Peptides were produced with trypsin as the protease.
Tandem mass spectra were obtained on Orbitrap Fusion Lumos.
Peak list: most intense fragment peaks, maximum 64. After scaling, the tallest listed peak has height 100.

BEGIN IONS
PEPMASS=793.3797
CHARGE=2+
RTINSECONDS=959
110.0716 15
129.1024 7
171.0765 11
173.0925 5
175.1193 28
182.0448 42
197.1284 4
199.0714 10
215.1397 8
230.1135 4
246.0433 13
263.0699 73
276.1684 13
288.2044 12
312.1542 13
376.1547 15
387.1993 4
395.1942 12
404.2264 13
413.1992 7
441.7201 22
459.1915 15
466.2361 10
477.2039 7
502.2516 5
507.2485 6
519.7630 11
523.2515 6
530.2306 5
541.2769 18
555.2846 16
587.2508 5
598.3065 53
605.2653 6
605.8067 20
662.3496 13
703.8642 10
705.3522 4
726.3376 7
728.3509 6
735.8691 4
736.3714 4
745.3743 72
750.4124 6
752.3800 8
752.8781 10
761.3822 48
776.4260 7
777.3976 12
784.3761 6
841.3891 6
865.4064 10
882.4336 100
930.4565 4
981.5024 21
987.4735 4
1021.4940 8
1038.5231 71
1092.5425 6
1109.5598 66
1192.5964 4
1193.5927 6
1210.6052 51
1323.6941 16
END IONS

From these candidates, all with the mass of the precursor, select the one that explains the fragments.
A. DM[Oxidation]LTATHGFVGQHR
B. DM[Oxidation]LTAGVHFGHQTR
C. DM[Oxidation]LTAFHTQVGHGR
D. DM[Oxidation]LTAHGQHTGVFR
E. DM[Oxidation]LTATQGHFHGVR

DM[Oxidation]LTAGVHFGHQTR (B). The b and y ions that match come to 13 for A, 22 for B, 13 for C, 13 for D and 13 for E.

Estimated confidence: 99%
Ions assigned: y1 (175.1193); y2 (276.1684); y3 (404.2264); y5 (598.3065); y6 (745.3743); y7 (882.4336); y7^2 (441.7201); y8 (981.5024); y9 (1038.5231); y9^2 (519.7630); y10 (1109.5598); y10^2 (555.2846); y11 (1210.6052); y11^2 (605.8067); y12 (1323.6941); y12^2 (662.3496); y13^2 (735.8691); b2 (263.0699); b3 (376.1547); b4 (477.2039); b6 (605.2653); b8 (841.3891); y3-NH3 (387.1993); y6-NH3 (728.3509); y7-NH3 (865.4064); y9-NH3 (1021.4940); y10-NH3 (1092.5425); y11-H2O (1192.5964); y11-NH3 (1193.5927); y13-CH4SO^2 (703.8642); b2-CH4SO (199.0714); b3-CH4SO (312.1542); b4-H2O (459.1915); b5-H2O (530.2306); b6-H2O (587.2508); precursor-CH4SO^2 (761.3822); precursor-H2O^2 (784.3761); int. TA (173.0925); int. LT-H2O (197.1284); int. LT (215.1397); int. QT (230.1135); Imm-H (110.0716); y13^2+i (736.3714)